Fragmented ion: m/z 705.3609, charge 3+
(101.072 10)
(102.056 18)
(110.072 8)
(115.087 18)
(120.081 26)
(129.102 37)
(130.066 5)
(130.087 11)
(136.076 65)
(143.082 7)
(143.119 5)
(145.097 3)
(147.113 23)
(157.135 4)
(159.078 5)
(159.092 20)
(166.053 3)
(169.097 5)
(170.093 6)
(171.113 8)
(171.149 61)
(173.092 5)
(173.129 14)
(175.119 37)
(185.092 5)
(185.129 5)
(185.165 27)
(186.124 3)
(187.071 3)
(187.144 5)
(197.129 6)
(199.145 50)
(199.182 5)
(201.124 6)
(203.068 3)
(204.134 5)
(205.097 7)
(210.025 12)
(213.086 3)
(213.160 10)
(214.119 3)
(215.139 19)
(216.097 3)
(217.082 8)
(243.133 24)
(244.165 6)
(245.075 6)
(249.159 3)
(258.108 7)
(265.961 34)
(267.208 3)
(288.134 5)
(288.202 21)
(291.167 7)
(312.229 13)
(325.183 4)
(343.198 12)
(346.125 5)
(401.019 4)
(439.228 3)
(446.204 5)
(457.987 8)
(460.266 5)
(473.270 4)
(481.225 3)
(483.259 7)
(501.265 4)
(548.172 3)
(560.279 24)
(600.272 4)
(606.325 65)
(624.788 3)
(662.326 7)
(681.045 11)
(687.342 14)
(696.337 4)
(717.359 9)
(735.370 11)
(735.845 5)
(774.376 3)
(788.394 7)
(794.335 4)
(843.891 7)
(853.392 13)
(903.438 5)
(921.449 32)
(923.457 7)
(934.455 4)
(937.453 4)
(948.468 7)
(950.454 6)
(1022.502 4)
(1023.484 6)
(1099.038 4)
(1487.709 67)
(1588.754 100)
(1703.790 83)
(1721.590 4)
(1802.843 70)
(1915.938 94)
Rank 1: VVLVDTPGVLENSTDDRER
Conf.: 85%
Close rivals: none
Formula: C88H148N26O34
Mass error: -2.0 ppm
Backbone bonds with an ion: 7 of 18
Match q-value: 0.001
Protein's organism: Trypanosoma brucei
Measured neutral mass: 2113.061 Da
Order not shown by the fragments: P7-D16, R17-E18
Marked peaks: 1588.75 is y(14); 1915.94 is y(17); 1703.79 is y(15); 1802.84 is y(16); 1487.71 is y(13); 171.15 is a(2); 199.15 is b(2); 175.12 is y(1); 185.17 is internal-VL-CO; 243.13 is internal-LE; 215.14 is internal-LE-CO; 102.06 is imm(E); 312.23 is b(3); 213.16 is internal-VL; 217.08 is internal-DT; 843.89 is y(15)-NH3^2; 735.85 is y(13)-NH3^2; 460.27 is y(3)

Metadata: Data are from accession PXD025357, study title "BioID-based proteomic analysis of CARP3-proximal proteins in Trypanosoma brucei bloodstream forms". The sample was sourced from Trypanosoma brucei. Sample conditions: material: cells; time: bloodstream form. Protein cleavage by trypsin. MS/MS acquired on Q Exactive. Note that fragments of known charge are reported as if singly charged.